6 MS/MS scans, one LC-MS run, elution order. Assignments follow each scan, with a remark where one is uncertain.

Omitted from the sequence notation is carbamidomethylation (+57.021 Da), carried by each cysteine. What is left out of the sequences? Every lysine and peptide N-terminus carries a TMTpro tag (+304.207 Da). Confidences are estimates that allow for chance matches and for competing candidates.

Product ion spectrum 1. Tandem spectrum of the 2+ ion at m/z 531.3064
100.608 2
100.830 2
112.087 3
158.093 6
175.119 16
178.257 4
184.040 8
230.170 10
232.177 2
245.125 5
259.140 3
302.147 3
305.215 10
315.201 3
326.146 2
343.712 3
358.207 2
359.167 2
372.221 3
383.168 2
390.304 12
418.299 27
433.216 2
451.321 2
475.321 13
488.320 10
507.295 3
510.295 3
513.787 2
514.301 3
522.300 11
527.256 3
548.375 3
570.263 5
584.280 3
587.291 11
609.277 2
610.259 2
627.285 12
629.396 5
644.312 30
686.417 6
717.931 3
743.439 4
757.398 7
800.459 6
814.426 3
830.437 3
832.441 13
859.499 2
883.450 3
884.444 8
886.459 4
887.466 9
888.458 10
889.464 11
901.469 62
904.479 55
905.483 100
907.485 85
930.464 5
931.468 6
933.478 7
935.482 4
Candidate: LGPGGGGSR, 99%
Intensity explained: 28% | Species: Mus musculus
Explained peaks: 112.087: imm. R-NH3, 158.093: y1-NH3, 175.119: y1, 245.125: y2-NH3, 302.147: y3-NH3, 305.215: whole tag, 326.146: PGGGG internal, 359.167: y4-NH3, 390.304: a1, 418.299: b1, 433.216: y5, 475.321: b2, 522.300: parent-H2O²⁺, 570.263: y7-NH3, 587.291: y7, 627.285: y8-NH3, 629.396: b4, 644.312: y8, 686.417: b5, 743.439: b6, 800.459: b7

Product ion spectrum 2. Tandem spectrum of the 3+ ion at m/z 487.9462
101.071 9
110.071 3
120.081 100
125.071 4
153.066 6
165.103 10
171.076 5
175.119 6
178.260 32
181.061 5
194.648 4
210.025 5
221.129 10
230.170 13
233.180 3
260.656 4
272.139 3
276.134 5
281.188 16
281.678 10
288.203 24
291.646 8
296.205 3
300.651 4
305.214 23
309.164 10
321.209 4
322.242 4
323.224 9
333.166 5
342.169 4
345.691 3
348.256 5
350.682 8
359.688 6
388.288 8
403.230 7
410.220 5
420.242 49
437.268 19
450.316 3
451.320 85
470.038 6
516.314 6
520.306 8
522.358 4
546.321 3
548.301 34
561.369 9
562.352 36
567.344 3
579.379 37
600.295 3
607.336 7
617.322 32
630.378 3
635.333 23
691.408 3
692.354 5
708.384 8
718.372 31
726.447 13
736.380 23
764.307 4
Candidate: DQSTFQK, 98%
Intensity explained: 63% | Species: Mus musculus
Explained peaks: 101.071: imm. Q, 120.081: imm. F, 276.134: FQ internal, 281.678: y2-NH3²⁺, 305.214: whole tag, 420.242: b1, 451.320: y1, 520.306: a2, 548.301: b2, 561.369: y2-H2O, 562.352: y2-NH3, 579.379: y2, 607.336: a3, 617.322: b3-H2O, 635.333: b3, 708.384: a4, 718.372: b4-H2O, 726.447: y3, 736.380: b4

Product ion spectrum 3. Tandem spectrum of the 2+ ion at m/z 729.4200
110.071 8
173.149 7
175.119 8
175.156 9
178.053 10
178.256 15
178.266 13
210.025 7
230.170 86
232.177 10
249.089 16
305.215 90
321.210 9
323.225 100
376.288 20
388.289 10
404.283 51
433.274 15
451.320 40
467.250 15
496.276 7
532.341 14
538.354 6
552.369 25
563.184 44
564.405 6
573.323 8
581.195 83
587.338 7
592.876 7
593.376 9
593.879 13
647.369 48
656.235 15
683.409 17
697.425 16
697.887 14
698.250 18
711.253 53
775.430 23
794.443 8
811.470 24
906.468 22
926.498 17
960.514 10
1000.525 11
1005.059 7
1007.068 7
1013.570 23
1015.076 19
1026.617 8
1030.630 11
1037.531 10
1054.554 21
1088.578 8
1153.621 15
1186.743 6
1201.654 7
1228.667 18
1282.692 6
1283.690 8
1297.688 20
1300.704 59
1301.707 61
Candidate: VQDQMTK, 99%
Intensity explained: 31% | Species: Mus musculus
Explained peaks: 305.215: whole tag, 376.288: a1, 404.283: b1, 451.320: y1, 532.341: b2, 552.369: y2, 647.369: b3, 683.409: y3, 775.430: b4, 794.443: y4-NH3, 811.470: y4, 906.468: b5, 926.498: y5, 1037.531: y6-NH3, 1054.554: y6

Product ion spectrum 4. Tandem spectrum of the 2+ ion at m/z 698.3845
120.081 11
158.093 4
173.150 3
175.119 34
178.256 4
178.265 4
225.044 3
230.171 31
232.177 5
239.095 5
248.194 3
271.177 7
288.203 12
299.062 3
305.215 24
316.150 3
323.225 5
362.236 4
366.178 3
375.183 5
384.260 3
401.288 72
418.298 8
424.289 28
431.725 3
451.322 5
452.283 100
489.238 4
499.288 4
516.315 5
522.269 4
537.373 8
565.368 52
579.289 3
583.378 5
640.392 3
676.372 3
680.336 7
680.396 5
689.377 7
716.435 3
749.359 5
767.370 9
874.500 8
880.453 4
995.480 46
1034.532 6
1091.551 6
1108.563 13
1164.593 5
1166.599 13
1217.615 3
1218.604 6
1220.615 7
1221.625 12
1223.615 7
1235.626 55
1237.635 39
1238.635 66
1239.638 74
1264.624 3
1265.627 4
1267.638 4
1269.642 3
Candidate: GCGTSLDLLR, 99%
Intensity explained: 32% | Species: Mus musculus
Explained peaks: 158.093: y1-NH3, 175.119: y1, 271.177: y2-NH3, 288.203: y2, 305.215: whole tag, 316.150: SLD internal, 362.236: b1, 384.260: y3-NH3, 401.288: y3, 499.288: y4-NH3, 516.315: y4, 522.269: b2, 579.289: b3, 680.336: b4, 689.377: parent-H2O²⁺, 716.435: y6, 749.359: b5-H2O, 767.370: b5, 874.500: y8, 880.453: b6, 995.480: b7, 1034.532: y9, 1108.563: b8

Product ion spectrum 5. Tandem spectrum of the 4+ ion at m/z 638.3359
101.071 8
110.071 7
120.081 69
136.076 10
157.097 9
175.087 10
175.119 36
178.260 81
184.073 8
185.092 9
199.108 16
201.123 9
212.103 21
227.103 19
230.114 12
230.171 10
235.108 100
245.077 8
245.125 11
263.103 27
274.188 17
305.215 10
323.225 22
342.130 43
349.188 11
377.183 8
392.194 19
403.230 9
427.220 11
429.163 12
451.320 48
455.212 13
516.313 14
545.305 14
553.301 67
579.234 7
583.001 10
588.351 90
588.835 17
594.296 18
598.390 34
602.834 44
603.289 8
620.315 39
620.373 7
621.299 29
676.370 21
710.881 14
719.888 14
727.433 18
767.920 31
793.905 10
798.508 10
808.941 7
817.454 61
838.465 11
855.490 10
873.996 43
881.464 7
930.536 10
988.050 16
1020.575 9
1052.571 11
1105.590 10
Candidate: ITFDRFQTEVNYDTLEVR, 40% or DFSPEDIIVTTFNNHIEVR, 20% or anything else, 40%
Another sequence also explains some of the peaks.
Explained peaks for the first candidate: 101.071: imm. Q, 120.081: imm. F, 136.076: imm. Y, 175.119: y1, 274.188: y2, 305.215: whole tag, 403.230: y3, 516.313: y4

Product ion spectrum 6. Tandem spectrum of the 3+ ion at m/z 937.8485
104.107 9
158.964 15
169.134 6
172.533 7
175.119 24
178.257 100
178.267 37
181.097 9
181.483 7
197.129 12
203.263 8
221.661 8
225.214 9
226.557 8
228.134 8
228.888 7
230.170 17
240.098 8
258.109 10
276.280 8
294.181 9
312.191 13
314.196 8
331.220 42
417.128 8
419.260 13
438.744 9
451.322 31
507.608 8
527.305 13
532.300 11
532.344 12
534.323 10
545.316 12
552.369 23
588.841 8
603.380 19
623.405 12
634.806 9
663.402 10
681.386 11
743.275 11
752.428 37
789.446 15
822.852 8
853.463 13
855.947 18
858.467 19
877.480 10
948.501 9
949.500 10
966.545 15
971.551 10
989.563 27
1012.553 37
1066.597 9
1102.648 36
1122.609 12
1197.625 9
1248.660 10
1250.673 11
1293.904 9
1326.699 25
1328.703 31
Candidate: NLAADSLLPTLLEQAAPEDVDRR, 90%
Intensity explained: 28%
Explained peaks: 175.119: y1, 258.109: AAD internal, 294.181: LPT-H2O internal, 312.191: LPT internal, 314.196: y2-NH3, 331.220: y2, 419.260: b1, 527.305: y4-H2O, 532.344: b2, 545.316: y4, 603.380: b3, 789.446: b5, 858.467: b6-H2O, 971.551: b7-H2O, 989.563: b7, 1102.648: b8

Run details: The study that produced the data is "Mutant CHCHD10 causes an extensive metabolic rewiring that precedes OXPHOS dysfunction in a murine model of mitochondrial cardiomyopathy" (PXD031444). Sampled organism(s): Mus musculus. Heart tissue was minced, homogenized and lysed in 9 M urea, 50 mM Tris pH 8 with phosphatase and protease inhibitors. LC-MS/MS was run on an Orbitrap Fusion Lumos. Sample details: material: heart. Protease: trypsin. These are HCD spectra acquired on Orbitrap Fusion Lumos.